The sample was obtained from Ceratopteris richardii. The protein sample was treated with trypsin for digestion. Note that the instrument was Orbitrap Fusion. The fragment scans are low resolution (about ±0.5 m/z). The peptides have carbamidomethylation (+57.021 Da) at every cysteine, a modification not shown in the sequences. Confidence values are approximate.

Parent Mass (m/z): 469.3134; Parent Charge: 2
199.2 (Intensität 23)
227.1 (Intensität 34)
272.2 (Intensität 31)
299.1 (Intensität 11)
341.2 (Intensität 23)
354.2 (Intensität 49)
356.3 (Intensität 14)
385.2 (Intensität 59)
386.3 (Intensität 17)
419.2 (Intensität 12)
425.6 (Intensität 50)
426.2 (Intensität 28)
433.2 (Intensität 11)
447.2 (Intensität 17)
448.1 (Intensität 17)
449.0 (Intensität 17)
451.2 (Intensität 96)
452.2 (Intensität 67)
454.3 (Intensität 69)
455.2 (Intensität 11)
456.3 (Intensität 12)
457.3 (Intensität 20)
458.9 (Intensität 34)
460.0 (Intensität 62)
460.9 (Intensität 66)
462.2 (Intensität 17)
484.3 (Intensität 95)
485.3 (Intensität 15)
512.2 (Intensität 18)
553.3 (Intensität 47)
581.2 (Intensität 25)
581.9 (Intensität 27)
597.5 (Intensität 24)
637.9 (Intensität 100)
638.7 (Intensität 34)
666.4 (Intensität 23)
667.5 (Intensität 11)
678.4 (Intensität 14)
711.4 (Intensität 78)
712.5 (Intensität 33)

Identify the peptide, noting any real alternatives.
LLNLVLPR (0.99)

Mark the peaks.
272.2  y2
385.2  y3
484.3  y4
597.5  y5
711.4  y6
356.3  y6++
227.1  b2
341.2  b3
454.3  b4
553.3  b5
666.4  b6
199.2  a2
426.2  a4
460.0  prec-H2O++
386.3  y3 iso1
455.2  b4 iso1
485.3  y4 iso1
667.5  b6 iso1
712.5  y6 iso1

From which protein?
Large ribosomal subunit protein uL5c (KP509_16G001900, A0A8T2SZ40), residues 167 to 174.